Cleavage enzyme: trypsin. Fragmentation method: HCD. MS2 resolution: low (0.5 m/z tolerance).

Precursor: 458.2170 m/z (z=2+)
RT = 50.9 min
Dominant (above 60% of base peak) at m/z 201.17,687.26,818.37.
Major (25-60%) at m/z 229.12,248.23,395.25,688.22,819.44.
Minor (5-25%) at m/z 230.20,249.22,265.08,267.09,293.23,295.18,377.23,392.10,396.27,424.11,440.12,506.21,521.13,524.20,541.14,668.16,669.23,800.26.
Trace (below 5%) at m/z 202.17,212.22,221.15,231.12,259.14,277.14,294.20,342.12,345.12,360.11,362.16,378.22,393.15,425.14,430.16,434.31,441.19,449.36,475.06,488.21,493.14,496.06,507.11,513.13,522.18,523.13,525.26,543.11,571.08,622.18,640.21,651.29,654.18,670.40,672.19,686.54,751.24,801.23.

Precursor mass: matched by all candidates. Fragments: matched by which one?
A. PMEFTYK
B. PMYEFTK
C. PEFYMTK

Best fit: B
How many b and y ions match? 3 for A, 9 for B and 4 for C.

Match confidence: 0.99
Fragment annotation: 248.23 y2, 395.25 y3, 524.20 y4, 687.26 y5, 818.37 y6, 229.12 b2, 392.10 b3, 521.13 b4, 668.16 b5, 377.23 y3-H2O, 506.21 y4-H2O, 669.23 y5-H2O, 800.26 y6-H2O, 751.24 b6-H2O, 201.17 a2, 493.14 a4, 640.21 a5, 393.15 b3 isotope, 396.27 y3 isotope, 522.18 b4 isotope, 525.26 y4 isotope, 670.40 y5-H2O isotope, 688.22 y5 isotope, 819.44 y6 isotope